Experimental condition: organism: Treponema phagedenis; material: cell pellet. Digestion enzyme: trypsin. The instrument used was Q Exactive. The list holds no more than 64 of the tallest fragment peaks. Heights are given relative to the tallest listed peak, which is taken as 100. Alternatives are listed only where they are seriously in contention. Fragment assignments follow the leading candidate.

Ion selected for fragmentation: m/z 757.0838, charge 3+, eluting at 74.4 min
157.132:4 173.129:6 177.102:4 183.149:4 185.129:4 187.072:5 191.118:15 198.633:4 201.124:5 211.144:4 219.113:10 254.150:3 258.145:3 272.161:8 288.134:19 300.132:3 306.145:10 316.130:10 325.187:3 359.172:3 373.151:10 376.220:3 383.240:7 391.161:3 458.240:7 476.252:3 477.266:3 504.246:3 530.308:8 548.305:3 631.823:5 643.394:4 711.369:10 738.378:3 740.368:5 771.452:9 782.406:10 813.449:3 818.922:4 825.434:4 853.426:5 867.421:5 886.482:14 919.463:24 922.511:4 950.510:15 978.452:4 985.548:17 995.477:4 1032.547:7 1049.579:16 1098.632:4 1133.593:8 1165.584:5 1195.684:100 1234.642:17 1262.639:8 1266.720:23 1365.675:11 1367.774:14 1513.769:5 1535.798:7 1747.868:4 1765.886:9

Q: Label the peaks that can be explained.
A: 383.240: y3; 530.308: y4; 643.394: y5; 771.452: y6; 886.482: y7; 985.548: y8; 1098.632: y9; 1195.684: y10; 1266.720: y11; 1367.774: y12; 219.113: b2; 306.145: b3; 825.434: y15-NH3 2+; 288.134: b3-H2O; 191.118: a2; 157.132: int. IA-CO; 173.129: int. SI-CO; 183.149: int. PI-CO; 185.129: int. IA; 201.124: int. SI; 211.144: int. PI; 254.150: int. SIA-H2O; 272.161: int. SIA; 300.132: int. GNQ; 504.246: int. DQLF

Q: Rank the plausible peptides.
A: AFSIALGNQTAPIVDQLFHVK (prob. 0.99)
Probable co-eluting peptide: GFFEDVSDLPGLQENFSATAK [z=3] - 477.266: y5; 738.378: y7; 867.421: y8; 995.477: y9; 1165.584: y11; 1262.639: y12